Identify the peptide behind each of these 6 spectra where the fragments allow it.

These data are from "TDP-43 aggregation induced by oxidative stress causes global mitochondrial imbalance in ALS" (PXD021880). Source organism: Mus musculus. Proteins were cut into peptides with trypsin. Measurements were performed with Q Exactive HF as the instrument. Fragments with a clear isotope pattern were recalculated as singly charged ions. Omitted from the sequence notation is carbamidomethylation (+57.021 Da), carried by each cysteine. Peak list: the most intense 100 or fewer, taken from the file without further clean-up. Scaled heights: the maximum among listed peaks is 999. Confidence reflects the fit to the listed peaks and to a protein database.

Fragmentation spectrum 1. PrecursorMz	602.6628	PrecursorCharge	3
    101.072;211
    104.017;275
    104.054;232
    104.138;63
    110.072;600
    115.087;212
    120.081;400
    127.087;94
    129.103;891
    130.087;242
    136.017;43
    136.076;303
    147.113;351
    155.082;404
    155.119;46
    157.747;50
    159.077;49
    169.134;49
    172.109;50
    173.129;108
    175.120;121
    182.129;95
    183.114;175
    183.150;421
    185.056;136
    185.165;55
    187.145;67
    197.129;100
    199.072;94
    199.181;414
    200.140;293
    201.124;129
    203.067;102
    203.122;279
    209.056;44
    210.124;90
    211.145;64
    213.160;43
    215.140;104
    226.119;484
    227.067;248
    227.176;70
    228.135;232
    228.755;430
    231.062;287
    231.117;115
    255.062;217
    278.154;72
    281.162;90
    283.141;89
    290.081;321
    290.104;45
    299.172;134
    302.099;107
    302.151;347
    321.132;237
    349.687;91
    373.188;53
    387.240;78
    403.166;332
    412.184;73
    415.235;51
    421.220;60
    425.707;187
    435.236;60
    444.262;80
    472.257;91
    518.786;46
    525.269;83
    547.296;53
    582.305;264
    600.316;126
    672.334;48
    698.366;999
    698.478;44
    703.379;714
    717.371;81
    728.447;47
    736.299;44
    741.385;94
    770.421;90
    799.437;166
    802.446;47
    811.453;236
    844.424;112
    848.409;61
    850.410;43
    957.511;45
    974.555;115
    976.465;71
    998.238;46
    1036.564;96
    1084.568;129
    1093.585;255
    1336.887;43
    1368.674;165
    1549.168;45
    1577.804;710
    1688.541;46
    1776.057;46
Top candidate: QVAPGFIGPQLPSHVMK
Match confidence: 99%
Formula: C83H132N22O21S | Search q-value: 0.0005 | Protein: Ubiquitin carboxyl-terminal hydrolase 42 (Usp42, B2RQC2) | Order not shown by the fragments: Q1-V2, P4-F6, P9-Q10, P12-V15
What each peak is: 698.366 y6, 129.103 y1-H2O, 110.072 immonium H, 226.119 internal APG, 120.081 immonium F, 147.113 y1, 302.151 internal PGF, 200.140 a2, 582.305 b6-H2O, 1093.585 y10, 130.087 y1-NH3, 811.453 y7, 104.054 immonium M, 228.135 b2, 101.072 a1, 299.172 b3, 600.316 b6, 1036.564 y9, 349.687 y6++, 472.257 internal PGFIG, 281.162 b3-H2O, 770.421 b8, 210.124 b2-H2O, 283.141 internal GPQ, 278.154 y2, 421.220 internal PSHV, 435.236 b5-H2O, 547.296 y10++, 373.188 internal APGF, 415.235 internal PGFI, 518.786 y9++

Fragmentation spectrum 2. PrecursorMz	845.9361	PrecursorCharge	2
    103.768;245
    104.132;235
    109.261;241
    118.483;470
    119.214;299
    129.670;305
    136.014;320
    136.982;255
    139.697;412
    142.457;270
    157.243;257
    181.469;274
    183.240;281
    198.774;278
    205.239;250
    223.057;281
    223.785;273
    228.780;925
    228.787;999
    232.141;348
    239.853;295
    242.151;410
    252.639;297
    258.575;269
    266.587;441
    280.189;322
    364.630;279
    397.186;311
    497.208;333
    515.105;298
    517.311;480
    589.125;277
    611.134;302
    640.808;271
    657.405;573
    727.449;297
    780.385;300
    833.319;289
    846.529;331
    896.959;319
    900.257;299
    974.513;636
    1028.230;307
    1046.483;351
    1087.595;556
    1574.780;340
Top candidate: LQM(ox)SQLSCPITALGR
Match confidence: 90%
Formula: C70H123N21O23S2 | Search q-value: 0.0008 | Protein: DEAH (Asp-Glu-Ala-His) box polypeptide 37 (Dhx37, Q6NZL1) | Order not shown by the fragments: L1-Q2, M3-Q5, S7-C8, P9-I10, T11-L13, G14-R15
What each peak is: 974.513 y9, 1087.595 y10, 517.311 y5, 242.151 b2, 232.141 y2, 780.385 y14-H2O++, 727.449 y7

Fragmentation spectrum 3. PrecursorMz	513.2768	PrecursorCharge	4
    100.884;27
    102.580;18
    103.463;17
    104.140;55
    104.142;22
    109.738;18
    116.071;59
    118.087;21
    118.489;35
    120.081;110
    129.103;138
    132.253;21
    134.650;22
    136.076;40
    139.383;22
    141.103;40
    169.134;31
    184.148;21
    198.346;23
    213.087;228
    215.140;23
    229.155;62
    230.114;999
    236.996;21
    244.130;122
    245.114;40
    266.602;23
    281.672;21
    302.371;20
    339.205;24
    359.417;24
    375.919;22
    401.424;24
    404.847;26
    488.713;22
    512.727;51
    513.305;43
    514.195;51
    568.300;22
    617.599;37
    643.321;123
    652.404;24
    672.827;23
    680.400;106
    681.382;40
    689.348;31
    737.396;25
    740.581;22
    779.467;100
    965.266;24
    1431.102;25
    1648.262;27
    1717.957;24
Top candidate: KQSVCVVHLRNLGTLDNP
Match confidence: 60%
What each peak is: 230.114 y2, 213.087 y2-NH3, 116.071 y1, 737.396 b13-H2O++, 215.140 internal TL

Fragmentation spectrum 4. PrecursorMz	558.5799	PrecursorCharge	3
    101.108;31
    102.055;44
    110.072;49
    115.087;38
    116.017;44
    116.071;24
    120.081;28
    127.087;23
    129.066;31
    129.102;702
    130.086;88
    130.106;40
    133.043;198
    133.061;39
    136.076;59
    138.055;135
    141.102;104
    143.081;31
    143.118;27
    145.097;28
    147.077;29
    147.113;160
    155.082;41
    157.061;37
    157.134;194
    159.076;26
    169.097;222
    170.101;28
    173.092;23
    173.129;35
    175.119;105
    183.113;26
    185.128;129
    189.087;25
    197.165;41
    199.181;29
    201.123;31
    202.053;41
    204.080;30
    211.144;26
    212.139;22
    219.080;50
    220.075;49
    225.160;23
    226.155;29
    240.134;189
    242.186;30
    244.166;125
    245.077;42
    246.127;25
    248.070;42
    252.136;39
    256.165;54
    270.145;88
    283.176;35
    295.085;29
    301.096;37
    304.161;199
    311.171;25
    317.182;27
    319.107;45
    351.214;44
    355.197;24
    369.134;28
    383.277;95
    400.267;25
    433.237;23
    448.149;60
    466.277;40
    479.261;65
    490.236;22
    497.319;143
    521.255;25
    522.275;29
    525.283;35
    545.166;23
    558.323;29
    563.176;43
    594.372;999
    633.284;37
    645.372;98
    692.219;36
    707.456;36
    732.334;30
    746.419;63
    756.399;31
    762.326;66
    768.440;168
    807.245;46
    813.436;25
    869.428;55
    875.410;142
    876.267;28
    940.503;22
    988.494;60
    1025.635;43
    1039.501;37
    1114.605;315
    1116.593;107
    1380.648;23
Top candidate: CSAEDEDCLPPRPK
Match confidence: 99%
Formula: C67H108N20O26S2 | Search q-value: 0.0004 | Order not shown by the fragments: C1-S2
What each peak is: 594.372 y5, 129.102 y1-H2O, 133.043 a1, 147.113 y1, 497.319 y4, 244.166 y2, 130.086 y1-NH3, 448.149 b4, 220.075 a2, 807.245 b7, 319.107 b3, 102.055 immonium E, 351.214 internal PPR, 563.176 b5, 248.070 b2, 130.106 y1-H2O isotope, 301.096 b3-H2O, 707.456 y6, 692.219 b6, 101.108 immonium K, 226.155 y2-H2O, 400.267 y3, 545.166 b5-H2O

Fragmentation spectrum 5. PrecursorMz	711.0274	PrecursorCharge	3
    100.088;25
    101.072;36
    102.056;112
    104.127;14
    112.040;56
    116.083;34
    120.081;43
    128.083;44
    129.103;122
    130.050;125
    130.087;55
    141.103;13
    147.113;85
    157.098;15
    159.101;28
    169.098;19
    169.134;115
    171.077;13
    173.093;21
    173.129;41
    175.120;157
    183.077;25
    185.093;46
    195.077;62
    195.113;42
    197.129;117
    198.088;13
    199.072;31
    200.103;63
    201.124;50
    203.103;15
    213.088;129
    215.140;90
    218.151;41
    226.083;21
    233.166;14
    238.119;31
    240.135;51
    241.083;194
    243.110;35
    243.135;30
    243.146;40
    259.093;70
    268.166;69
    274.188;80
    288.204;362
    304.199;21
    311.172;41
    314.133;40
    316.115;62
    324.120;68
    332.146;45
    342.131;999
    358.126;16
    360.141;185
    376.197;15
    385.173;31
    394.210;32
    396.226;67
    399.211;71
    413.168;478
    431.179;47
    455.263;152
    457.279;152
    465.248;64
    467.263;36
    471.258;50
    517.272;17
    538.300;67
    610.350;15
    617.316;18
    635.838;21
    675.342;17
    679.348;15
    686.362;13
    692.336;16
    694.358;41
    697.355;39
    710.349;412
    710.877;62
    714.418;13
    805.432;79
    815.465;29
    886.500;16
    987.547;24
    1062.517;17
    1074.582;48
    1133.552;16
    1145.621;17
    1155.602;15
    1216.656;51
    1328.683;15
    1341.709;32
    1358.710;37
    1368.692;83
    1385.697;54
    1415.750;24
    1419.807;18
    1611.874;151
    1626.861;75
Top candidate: MSETAPVAQAASTATEKPAAAK
Match confidence: 90%
Formula: C89H151N25O33S | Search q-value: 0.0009 | Protein: Histone H1.1 (H1-1, P43275) | Order not shown by the fragments: M1-A5, P6-V7, A8-Q9, E16-K17, P18-A20
What each peak is: 457.279 y5, 1611.874 y17, 129.103 y1-H2O, 102.056 immonium E, 147.113 y1, 130.087 y1-NH3, 1216.656 y13, 201.124 y2-NH3, 1074.582 y11, 218.151 y2, 101.072 immonium Q, 815.465 y8, 987.547 y10, 1415.750 y15, 1145.621 y12, 886.500 y9, 714.418 y7

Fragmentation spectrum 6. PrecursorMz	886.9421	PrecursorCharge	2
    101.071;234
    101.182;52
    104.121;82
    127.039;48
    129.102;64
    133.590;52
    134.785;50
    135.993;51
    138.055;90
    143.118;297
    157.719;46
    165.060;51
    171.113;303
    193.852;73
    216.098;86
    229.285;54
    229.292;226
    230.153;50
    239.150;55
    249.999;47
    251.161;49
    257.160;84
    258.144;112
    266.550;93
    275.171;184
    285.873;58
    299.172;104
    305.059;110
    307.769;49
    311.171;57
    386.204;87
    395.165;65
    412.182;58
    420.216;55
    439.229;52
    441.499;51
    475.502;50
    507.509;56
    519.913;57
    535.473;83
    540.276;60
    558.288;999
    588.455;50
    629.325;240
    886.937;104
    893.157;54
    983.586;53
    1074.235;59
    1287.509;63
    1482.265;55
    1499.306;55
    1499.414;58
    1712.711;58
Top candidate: AVQSATQDQSKAPGEQK
Match confidence: 90%
Formula: C72H121N23O29 | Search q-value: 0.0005 | Protein: RNA binding motif protein 28 (Rbm28, Q8R2W6) | Order not shown by the fragments: A1-V2, A5-T6, Q7-K11, A12-E15, Q16-K17
What each peak is: 558.288 b6, 171.113 b2, 143.118 a2, 629.325 y6, 101.071 immonium Q, 275.171 y2, 258.144 y2-NH3, 886.937 precursor++, 299.172 b3, 386.204 b4, 216.098 internal QS, 257.160 y2-H2O, 129.102 y1-H2O, 540.276 b6-H2O, 412.182 internal PGEQ, 439.229 b5-H2O